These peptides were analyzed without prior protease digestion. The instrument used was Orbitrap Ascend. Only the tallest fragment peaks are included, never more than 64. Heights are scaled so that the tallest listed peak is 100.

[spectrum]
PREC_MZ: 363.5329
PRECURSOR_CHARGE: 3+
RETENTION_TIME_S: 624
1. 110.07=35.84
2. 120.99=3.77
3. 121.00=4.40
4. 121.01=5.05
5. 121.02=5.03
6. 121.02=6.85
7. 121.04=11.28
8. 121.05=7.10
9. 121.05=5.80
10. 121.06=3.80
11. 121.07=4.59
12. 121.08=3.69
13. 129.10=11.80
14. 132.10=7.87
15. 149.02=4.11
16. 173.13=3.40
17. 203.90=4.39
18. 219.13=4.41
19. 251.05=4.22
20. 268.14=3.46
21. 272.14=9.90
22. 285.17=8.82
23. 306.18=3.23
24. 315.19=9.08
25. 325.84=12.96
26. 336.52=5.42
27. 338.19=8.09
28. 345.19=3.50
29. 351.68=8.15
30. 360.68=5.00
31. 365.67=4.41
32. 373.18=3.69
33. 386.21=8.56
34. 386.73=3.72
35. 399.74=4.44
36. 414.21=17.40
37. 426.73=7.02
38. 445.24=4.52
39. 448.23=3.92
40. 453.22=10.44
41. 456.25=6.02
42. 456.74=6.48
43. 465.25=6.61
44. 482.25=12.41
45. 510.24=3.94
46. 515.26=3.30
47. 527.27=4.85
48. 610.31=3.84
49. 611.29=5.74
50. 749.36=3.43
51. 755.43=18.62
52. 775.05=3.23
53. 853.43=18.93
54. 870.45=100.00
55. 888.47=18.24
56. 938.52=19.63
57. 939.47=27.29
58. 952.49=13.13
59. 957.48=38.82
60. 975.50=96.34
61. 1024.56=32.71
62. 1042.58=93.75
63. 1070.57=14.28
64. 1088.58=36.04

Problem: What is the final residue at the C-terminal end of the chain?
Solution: Leucine or isoleucine, written L/I.

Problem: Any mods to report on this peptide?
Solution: None.

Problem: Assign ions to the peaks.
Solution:
ion	m/z
y1 +L	132.10
y2 +S	219.13
y6²⁺	338.19
b2 +RQ	285.17
b3 +E	414.21
b6 +GRK	755.43
b7 +D	870.45
b8 +S	957.48
b2-NH3	268.14
b4-H2O	453.22
b5-NH3	610.31
b7-NH3	853.43
b7-H2O²⁺	426.73
b8-H2O	939.47
a3	386.21
parent	1088.58

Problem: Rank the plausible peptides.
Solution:
1. RQEGRKDSL: 0.99